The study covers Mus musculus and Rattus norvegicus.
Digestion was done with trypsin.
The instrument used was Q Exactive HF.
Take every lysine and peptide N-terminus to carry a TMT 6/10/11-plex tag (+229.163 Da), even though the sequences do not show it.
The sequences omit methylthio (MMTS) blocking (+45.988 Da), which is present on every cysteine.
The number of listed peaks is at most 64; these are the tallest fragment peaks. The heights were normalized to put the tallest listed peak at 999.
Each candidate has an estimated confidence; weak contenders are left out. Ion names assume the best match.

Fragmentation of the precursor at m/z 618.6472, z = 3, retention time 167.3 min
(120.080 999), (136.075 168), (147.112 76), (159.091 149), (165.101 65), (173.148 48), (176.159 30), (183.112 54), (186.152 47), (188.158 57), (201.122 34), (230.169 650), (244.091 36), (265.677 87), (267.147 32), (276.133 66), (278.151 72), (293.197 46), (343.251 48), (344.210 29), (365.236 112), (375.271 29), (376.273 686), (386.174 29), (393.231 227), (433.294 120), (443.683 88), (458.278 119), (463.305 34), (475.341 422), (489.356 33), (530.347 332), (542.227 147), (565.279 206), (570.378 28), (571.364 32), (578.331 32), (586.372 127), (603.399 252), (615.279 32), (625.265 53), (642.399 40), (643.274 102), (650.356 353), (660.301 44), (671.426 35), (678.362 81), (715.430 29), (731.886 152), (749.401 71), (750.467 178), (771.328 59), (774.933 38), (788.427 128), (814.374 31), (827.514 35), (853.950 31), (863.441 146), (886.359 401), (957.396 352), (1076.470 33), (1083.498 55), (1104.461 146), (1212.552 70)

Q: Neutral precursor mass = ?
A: Applying (m/z − 1.00728) × 3 yields 1852.920 Da.

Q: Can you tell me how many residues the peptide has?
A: Peptide length = 11 residues.

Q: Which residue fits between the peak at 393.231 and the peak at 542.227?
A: Taking the difference yields 148.996, in agreement with cysteine (C) with methylthio (MMTS) blocking, residue mass 148.997.

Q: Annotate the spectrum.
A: {"F immonium": 120.080, "Y immonium": 136.075, "tag ion": 230.169, "int. QD": 244.091, "int. FQ": 276.133, "a1": 365.236, "y1": 376.273, "b1": 393.231, "y2": 475.341, "b2": 542.227, "y3-NH3": 586.372, "y3": 603.399, "a3": 615.279, "b3-H2O": 625.265, "b3": 643.274, "y4": 750.467, "b4": 771.328, "b5": 886.359, "b6": 957.396, "a7": 1076.470, "b7": 1104.461}

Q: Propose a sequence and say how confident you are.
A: YCTQDAFFQVK (near certain)

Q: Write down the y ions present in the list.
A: y1, y2, y3 and y4.

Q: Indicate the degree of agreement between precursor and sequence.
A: Using the theoretical m/z of 618.6492, one obtains an error of -3.2 ppm.

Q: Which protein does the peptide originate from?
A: Delta(3,5)-Delta(2,4)-dienoyl-CoA isomerase, mitochondrial (Ech1, Q62651, Rattus norvegicus), residues 185 to 195.

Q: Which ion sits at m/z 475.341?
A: m/z 475.341 = y2; the last 2 residues (VK), charge 1+.